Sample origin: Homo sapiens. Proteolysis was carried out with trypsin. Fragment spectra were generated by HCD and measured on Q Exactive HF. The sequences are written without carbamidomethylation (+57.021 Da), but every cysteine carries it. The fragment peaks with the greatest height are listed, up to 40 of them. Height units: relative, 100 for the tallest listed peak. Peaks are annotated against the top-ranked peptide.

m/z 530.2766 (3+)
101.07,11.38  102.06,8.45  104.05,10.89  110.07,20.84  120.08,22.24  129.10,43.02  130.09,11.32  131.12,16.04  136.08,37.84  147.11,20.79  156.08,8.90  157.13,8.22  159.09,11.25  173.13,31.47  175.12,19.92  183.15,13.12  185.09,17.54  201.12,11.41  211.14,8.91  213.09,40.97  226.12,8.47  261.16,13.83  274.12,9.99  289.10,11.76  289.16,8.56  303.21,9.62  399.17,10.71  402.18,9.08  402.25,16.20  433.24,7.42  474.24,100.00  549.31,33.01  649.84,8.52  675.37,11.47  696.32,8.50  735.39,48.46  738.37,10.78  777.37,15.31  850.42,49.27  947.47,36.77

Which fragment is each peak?
y1 +K = 147.11, y2 +N = 261.16, y4 +TA = 433.24, y6 +LE = 675.37, y12^2 = 738.37, b2 +IC = 274.12, b3 +Q = 402.18, y1-H2O = 129.10, y1-NH3 = 130.09, y11-NH3^2 = 649.84, imm. Q = 101.07, imm. E = 102.06, imm. H = 110.07, imm. Y = 136.08

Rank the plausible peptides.
  ICQLYHVLETANK	firm, 99%